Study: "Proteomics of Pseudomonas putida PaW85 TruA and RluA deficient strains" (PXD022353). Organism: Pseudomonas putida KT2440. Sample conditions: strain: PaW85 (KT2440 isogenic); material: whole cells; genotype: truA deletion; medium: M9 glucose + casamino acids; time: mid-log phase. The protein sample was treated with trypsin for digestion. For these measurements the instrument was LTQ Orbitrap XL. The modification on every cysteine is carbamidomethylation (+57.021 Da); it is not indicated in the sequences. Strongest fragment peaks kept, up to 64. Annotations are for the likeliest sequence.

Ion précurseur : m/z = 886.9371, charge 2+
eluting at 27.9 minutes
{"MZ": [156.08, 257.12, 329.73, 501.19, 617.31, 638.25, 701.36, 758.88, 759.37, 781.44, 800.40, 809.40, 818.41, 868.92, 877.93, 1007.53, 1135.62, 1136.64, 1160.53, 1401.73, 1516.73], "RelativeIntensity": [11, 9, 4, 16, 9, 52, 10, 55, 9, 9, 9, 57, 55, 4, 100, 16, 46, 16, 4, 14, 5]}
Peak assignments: 156.08 y1 +H, 257.12 y2 +T, 501.19 y4 +ED, 638.25 y5 +H, 1160.53 y10, 781.44 b8, 1007.53 b10 +PE, 1135.62 b11 +K, 1401.73 b13 +HE, 701.36 b13^2+, 1516.73 b14 +D, 758.88 b14^2+, 809.40 b15^2+ +T, 800.40 b15-18^2+, 877.93 precursor-18^2+
First choice: RIQAGSPAPEKHEDTH, probability 0.99
Elemental formula: C74H117N25O26; Calculated mass: 1771.8602 Da; Precursor error: -0.3 ppm; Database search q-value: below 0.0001; Taxon: Pseudomonas putida